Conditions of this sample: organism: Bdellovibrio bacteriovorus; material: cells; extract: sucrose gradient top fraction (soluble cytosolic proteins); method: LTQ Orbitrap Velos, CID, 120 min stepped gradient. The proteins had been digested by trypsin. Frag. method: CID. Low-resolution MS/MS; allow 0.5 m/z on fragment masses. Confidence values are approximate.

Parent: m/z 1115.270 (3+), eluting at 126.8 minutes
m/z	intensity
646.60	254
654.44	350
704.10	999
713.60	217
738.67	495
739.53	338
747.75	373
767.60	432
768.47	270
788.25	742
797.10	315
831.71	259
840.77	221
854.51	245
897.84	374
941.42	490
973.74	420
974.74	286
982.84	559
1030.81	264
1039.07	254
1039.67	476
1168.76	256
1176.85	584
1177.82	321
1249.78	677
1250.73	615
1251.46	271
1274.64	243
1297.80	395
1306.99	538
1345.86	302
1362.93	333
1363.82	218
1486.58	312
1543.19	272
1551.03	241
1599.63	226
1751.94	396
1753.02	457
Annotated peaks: 654.44 (b_6), 767.60 (b_7), 768.47 (b_7 isotope), 854.51 (b_8), 897.84 (y_24 3+), 941.42 (b_18 2+), 1039.07 (b_20-H2O 2+), 1176.85 (b_22 2+), 1249.78 (y_10), 1250.73 (y_10 isotope), 1297.80 (b_24-H2O 2+), 1306.99 (b_24 2+), 1345.86 (y_24 2+), 1362.93 (y_11), 1363.82 (y_11 isotope), 1486.58 (b_27 2+), 1543.19 (b_28 2+), 1599.63 (b_29 2+)
Proposed sequence: RIDAVVISTQHSDSVSNATIKEFITEELIK
Assignment confidence: 90%
Also possible: none close
Modifications: none
Explained intensity: 45%
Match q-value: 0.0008
From protein: S-adenosylmethionine synthase (metK, A0A161PPB0)
Protein positions: 162-191
Species: Bdellovibrio bacteriovorus